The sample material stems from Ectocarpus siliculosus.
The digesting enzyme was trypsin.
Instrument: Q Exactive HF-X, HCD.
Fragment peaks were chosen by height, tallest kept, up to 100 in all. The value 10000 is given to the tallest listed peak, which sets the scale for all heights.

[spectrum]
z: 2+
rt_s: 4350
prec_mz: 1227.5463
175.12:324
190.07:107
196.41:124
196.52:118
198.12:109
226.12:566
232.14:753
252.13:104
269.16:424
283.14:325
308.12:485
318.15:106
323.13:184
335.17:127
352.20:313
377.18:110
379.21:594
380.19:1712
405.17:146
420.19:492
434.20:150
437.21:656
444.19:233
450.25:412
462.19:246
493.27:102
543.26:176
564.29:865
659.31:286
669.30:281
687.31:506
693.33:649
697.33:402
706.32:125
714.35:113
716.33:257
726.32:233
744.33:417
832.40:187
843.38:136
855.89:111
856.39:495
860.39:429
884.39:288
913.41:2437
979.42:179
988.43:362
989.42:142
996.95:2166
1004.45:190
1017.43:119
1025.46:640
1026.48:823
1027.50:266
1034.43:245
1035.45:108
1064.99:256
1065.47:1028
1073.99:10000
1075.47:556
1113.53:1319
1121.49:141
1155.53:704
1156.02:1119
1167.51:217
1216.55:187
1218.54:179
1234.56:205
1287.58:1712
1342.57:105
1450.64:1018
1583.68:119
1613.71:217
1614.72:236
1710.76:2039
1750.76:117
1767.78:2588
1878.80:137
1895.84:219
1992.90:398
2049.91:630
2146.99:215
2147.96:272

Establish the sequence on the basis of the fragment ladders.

Precursor m/z 1227.5463 at 2+ works out to 2453.078 Da neutral mass.

From the C-terminus, the y series, with water plus one proton (19.018) as its origin:
y1 175.12: +156.10 = R
y2 232.14: +57.02 = G
y3 379.21: +147.07 = F
y4 450.25: +71.04 = A
y5 564.29: +114.04 = N
y6 693.33: +129.04 = E
y7 856.39: +163.06 = Y
y8 913.41: +57.02 = G
y10 1113.53: +200.12 = a gap (could be L/I + S, or T + V, in either order)
y? 1287.58: +174.05 = a mass that would fit S + S
y? 1450.64: +163.06 = Y
y? 1613.71: +163.07 = Y
y? 1710.76: +97.05 = P
y? 1767.78: +57.02 = G
y? 1895.84: +128.06 = Q
y? 1992.90: +97.06 = P
y? 2049.91: +57.01 = G
What remains between the final y ion and the whole peptide (MH+)? 404.18 = residues left unassigned

b ions: N-terminus first, starting mass one proton (1.007):
b? 308.12: +307.11 = a gap (could be C(+57.02) + F, in either order)
b? 405.17: +97.05 = P
b? 462.19: +57.02 = G
b? 687.31: +225.12 = a gap (could be P + Q, in either order)
b? 744.33: +57.02 = G
b? 1004.45: +260.12 = a gap (could be L/I + M(+15.99), or P + Y, in either order)
b? 1167.51: +163.06 = Y

Combined: [307.11 Da]PGPQGPYY[174.05 Da][200.12 Da]GYENAFGR. These steps give only the mass of each gap.

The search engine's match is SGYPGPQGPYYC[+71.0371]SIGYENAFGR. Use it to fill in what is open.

The gap of 307.11 is SGY, calculated 307.117.
The gap of 174.05 is C[+71.0371], calculated 174.046.
The gap of 200.12 is SI, calculated 200.116.
Peptide mass: 2453.075 Da (calculated).

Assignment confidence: 90%
Peak assignments: {"175.12": "y1", "198.12": "internal-PQ-CO", "226.12": "internal-PQ", "232.14": "y2", "252.13": "internal-PGP", "283.14": "internal-GPQ", "308.12": "b3", "318.15": "internal-GYP", "377.18": "a4", "379.21": "y3", "380.19": "internal-PGPQ", "405.17": "b4", "434.20": "a5", "437.21": "internal-PGPQG", "444.19": "b5-H2O", "450.25": "y4", "462.19": "b5", "543.26": "internal-PQGPY", "564.29": "y5", "659.31": "a7", "669.30": "b7-H2O", "687.31": "b7", "693.33": "y6", "706.32": "internal-PQGPYY", "716.33": "a8", "726.32": "b8-H2O", "744.33": "b8", "855.89": "y14++", "856.39": "y7", "884.39": "y15++", "913.41": "y8", "988.43": "y17-NH3++", "996.95": "y17++", "1004.45": "b10", "1025.46": "y18++", "1064.99": "y19-H2O++", "1065.47": "y19-NH3++", "1073.99": "y19++", "1113.53": "y10", "1155.53": "y20++", "1167.51": "b11", "1218.54": "prec-H2O++", "1287.58": "y11", "1450.64": "y12", "1613.71": "y13", "1614.72": "y13 isotope", "1710.76": "y14", "1750.76": "y15-NH3", "1767.78": "y15", "1878.80": "y16-NH3", "1895.84": "y16", "1992.90": "y17", "2049.91": "y18", "2146.99": "y19"}